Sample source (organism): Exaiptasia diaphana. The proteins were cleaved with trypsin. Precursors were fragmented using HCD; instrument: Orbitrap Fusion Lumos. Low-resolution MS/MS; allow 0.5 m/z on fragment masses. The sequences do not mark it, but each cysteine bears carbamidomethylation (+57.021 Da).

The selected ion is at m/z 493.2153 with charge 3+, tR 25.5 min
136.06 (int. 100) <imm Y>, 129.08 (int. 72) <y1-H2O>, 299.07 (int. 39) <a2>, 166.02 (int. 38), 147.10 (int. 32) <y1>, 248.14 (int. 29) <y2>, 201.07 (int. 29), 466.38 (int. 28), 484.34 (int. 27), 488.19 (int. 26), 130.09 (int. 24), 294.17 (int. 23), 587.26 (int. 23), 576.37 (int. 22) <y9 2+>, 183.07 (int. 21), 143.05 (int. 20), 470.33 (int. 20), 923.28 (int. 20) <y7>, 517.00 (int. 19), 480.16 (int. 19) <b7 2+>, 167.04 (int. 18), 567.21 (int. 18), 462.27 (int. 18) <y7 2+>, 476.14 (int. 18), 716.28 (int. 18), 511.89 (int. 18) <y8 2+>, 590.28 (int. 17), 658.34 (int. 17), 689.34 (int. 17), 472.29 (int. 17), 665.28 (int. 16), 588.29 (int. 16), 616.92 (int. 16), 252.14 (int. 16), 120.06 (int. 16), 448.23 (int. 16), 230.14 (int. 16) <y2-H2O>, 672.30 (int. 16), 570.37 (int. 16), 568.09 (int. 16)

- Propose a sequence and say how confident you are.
  YYEVCDERDTK - near certain, 99%

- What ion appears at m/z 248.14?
  m/z 248.14, ion y2, the last 2 residues (TK), charge 1+.

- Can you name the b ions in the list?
  b7.

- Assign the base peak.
  m/z: 136.06 | Ion: imm Y | Description: the immonium ion of tyrosine

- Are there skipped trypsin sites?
  Missed cleavages: 1; C-terminal to R8.